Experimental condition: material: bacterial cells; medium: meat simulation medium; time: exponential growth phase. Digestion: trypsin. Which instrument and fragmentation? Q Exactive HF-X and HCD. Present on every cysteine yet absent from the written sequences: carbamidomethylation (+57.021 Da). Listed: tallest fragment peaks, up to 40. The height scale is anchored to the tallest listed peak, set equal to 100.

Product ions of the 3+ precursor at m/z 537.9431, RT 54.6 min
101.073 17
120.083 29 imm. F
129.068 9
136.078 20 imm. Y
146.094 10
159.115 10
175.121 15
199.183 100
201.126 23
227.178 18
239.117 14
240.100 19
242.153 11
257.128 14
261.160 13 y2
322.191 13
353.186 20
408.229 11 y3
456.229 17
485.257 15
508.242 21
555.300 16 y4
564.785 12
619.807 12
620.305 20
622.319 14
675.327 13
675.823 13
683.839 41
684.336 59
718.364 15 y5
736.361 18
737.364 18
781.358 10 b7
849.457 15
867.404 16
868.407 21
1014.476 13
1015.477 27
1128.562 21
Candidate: NDEHSVVLYFFNK, 0.90
PTMs: none
Chemical formula: C75H106N18O22
Share of listed intensity explained: 14%
Bonds covered: 5 of 12
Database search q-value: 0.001
From protein: EbsA family protein (RAK27_17725, A0AAW9KED2)
Protein positions: 106-118
Species: Carnobacterium maltaromaticum
Residues whose order the peaks leave open: N1-V7, N12-K13
Probably mixed in: LIQQLFMNHYFR, 3+, precursor 537.29. Ions: 175.12 -> y1, 227.18 -> b2, 322.19 -> y2, 485.26 -> y3, 622.32 -> y4, 736.36 -> y5, 867.40 -> y6, 1014.48 -> y7